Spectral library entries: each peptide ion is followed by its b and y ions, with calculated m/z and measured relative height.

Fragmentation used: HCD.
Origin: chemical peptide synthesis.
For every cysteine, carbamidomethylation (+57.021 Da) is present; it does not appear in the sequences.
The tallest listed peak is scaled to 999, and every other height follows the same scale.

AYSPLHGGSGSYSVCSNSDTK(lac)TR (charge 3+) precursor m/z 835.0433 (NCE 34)
175.119[534] y1|235.108[223] b2|276.167[207] y2|476.283[128] y3|577.330[559] y4|669.336[99] b6|
692.357[249] y5|726.357[83] b7|779.389[389] y6|893.432[379] y7|927.432[92] b10|980.464[999] y8|
1014.464[230] b11|1042.969[230] y19(2+)|1140.495[82] y9|1177.527[97] b12|1264.559[131] b13

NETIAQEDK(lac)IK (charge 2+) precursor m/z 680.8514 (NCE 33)
147.113[144] y1|244.093[672] b2|260.197[83] y2|345.140[346] b3|460.313[170] y3|529.262[20] b5|
575.340[190] y4|704.383[228] y5|832.441[266] y6|903.478[999] y7|1016.562[341] y8|1117.610[364] y9

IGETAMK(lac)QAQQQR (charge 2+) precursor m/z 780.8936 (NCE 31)
171.113[278] b2|175.119[448] y1|300.155[273] b3|303.178[260] y2|401.203[174] b4|431.236[356] y3|
472.240[107] b5|479.757[54] y7(2+)|545.277[72] y8(2+)|559.295[365] y4|603.281[62] b6|630.332[749] y5|
724.352[25] y12(2+)|758.390[999] y6|803.397[49] b7|931.455[37] b8|958.506[919] y7|1002.492[57] b9|
1089.547[721] y8|1130.551[9] b10|1160.584[524] y9|1261.632[225] y10|1447.696[116] y12

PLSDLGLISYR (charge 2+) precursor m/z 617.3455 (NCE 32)
175.119[802] y1|211.144[500] b2|298.176[166] b3|326.195[12] y5(2+)|338.182[28] y2|413.203[337] b4|
425.214[284] y3|538.298[136] y4|651.382[79] y5|708.404[618] y6|821.488[336] y7|896.509[50] b9|
936.515[168] y8|1023.547[999] y9|1136.631[198] y10

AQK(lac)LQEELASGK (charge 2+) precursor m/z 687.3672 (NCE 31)
147.113[302] y1|200.103[461] b2|204.134[184] y2|291.166[368] y3|362.203[342] y4|367.190[13] y7(2+)|
400.219[999] b3|475.287[225] y5|506.769[7] b8(2+)|513.303[158] b4|587.819[101] y10(2+)|604.330[166] y6|
614.314[4] b11(2+)|641.362[66] b5|651.849[20] y11(2+)|733.373[384] y7|861.431[477] y8|899.447[32] b7|
974.515[556] y9|1012.531[13] b8|1174.631[464] y10|1227.622[7] b11|1302.690[6] y11

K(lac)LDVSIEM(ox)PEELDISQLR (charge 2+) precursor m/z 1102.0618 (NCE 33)
175.119[214] y1|288.203[65] y2|314.207[260] b2|429.234[835] b3|503.294[135] y4|528.303[108] b4|
615.335[100] b5|616.378[352] y5|731.405[124] y6|844.489[107] y7|894.435[47] b15(2+)|973.531[115] y8|
1102.574[340] y9|1199.627[999] y10|1346.662[161] y11|1475.705[132] y12|1588.789[63] y13|1675.821[86] y14

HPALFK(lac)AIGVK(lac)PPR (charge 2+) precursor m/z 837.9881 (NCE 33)
175.119[77] y1|235.119[999] b2|272.172[23] y2|306.156[83] b3|369.224[363] y3|419.235[90] b7(2+)|
419.240[90] b4|555.338[9] y9(2+)|566.309[59] b5|569.341[131] y4|668.409[66] y5|725.430[458] y6|
766.425[54] b6|769.459[90] y13(2+)|837.462[71] b7|838.515[475] y7|909.552[478] y8|950.546[48] b8|
1007.567[18] b9|1106.636[41] b10|1109.668[384] y9|1256.736[452] y10|1306.752[52] b11|1369.820[660] y11|
1440.857[766] y12|1537.910[350] y13